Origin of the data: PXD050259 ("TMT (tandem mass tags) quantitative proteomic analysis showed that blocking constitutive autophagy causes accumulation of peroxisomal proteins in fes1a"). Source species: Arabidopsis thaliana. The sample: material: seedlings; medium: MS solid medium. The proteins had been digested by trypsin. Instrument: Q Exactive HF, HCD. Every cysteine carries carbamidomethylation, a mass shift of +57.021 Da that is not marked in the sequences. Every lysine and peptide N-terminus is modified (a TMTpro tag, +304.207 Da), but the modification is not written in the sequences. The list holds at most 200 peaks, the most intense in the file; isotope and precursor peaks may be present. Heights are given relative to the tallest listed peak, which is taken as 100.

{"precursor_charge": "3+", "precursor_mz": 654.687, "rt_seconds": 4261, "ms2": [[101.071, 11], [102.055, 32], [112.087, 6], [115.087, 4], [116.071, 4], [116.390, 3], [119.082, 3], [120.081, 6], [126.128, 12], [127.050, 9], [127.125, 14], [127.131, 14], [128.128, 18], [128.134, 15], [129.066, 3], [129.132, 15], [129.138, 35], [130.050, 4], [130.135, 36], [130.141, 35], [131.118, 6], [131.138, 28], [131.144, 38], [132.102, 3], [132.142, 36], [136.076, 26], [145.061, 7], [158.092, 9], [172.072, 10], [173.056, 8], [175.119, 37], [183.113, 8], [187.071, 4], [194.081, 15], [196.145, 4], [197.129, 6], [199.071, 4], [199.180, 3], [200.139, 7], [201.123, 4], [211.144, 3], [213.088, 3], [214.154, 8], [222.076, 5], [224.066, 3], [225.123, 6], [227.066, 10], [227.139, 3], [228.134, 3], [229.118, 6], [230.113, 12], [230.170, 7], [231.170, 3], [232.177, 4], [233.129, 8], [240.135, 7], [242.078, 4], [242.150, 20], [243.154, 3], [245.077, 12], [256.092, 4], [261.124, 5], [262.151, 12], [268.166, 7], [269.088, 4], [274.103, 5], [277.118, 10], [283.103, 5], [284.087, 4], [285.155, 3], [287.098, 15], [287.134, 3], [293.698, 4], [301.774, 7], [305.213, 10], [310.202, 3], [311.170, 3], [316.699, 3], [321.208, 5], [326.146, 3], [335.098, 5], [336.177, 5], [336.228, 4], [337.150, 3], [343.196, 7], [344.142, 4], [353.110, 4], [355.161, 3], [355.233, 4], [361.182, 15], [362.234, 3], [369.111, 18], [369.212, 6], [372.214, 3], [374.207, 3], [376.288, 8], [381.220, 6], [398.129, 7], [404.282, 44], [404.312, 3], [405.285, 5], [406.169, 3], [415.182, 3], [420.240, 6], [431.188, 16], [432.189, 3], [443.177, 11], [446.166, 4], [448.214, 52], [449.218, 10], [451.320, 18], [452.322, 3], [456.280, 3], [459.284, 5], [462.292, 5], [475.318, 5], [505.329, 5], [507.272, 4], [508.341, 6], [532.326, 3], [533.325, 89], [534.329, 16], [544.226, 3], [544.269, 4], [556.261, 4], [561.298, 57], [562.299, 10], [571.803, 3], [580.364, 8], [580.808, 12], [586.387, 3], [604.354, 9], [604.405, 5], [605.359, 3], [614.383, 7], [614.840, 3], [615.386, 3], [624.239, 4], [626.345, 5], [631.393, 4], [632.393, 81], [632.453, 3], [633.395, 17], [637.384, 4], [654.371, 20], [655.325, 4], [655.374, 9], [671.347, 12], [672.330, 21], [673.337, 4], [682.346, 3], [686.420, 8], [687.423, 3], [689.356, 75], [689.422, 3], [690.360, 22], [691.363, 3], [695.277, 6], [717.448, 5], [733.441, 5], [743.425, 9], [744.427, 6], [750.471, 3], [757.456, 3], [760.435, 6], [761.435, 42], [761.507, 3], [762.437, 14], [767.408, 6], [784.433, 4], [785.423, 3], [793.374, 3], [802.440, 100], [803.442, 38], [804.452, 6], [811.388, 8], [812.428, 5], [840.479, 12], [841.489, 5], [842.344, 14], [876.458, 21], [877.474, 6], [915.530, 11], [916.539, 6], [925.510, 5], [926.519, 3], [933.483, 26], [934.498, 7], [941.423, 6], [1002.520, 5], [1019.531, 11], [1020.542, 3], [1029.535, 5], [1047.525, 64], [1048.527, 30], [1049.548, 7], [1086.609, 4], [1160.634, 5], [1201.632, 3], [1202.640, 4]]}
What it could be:
  VEVEDGNILQISGER (confidence 99%)
Mods: only the fixed ones
Elemental formula: C77[13C]7H141N21[15N]2O30
Calculated monoisotopic mass: 1961.0390 Da
Explained intensity: 70%
Backbone bonds with an ion: 13 of 14
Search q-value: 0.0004
Peak identities: Q immonium at 101.071, E immonium at 102.055, R-NH3 immonium at 112.087, reporter ion at 126.128, int(SG-H2O) at 127.050, reporter ion at 127.125, reporter ion at 127.131, reporter ion at 128.128, reporter ion at 128.134, reporter ion at 129.132, reporter ion at 129.138, reporter ion at 130.135, reporter ion at 130.141, reporter ion at 131.138, reporter ion at 131.144, reporter ion at 132.142, int(SG) at 145.061, y1-NH3 at 158.092, int(GN) at 172.072, int(DG) at 173.056, y1 at 175.119, int(IS-H2O) at 183.113, int(GE) at 187.071, int(NI-CO) at 200.139, int(IS) at 201.123, int(LQ-CO) at 214.154, int(ED-H2O) at 227.066, int(NI) at 228.134, int(EV) at 229.118, int(LQ) at 242.150, int(LQ) isotope at 243.154, int(ED) at 245.077, int(SGE-H2O) at 256.092, int(SGE) at 274.103, int(GNI) at 285.155, int(DGN) at 287.098, y2-NH3 at 287.134, intact tag at 305.213, y6-H2O++ at 336.177, int(VED) at 344.142, int(ILQ) at 355.233, y3 at 361.182, a1 at 376.288, b1 at 404.282, b1 isotope at 405.285, y4-NH3 at 431.188, y4-NH3 isotope at 432.189, y4 at 448.214, y4 isotope at 449.218, a2 at 505.329, b2 at 533.325, b2 isotope at 534.329, y5-NH3 at 544.269, y5 at 561.298, y5 isotope at 562.299, b3-H2O at 614.383, b3-H2O isotope at 615.386, b3 at 632.393, b3 isotope at 633.395, y6-H2O at 671.347, y6-NH3 at 672.330, y6-NH3 isotope at 673.337, y6 at 689.356, y6 isotope at 690.360, y6 2nd isotope at 691.363, a4 at 733.441, b4-H2O at 743.425, b4-H2O isotope at 744.427, b4 at 761.435, b4 isotope at 762.437, y7-H2O at 784.433, y7 at 802.440, y7 isotope at 803.442, y7 2nd isotope at 804.452, b5 at 876.458, y8 at 915.530, y8 isotope at 916.539, b6 at 933.483, a7 at 1019.531, a7 isotope at 1020.542, b7 at 1047.525, b7 isotope at 1048.527